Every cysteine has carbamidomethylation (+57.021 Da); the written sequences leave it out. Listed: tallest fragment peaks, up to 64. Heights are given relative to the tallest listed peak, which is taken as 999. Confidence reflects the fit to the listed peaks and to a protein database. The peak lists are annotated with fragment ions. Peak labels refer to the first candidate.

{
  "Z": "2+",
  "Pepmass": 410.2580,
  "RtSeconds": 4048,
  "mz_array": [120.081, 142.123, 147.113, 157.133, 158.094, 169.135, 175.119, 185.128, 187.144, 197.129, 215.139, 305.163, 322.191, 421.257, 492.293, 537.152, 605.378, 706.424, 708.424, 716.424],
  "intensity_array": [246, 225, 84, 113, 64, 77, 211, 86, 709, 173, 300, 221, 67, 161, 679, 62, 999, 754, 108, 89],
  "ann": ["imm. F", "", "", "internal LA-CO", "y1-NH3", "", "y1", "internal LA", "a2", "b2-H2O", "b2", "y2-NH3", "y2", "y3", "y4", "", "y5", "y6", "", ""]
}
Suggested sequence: ITLAVFR (0.99)
Calculated mass: 818.5014 Da
Bonds covered: 6 of 6
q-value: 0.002
Stretches of unproven order: none

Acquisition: Proteins were cut into peptides with trypsin. Instrument of acquisition: Q Exactive HF.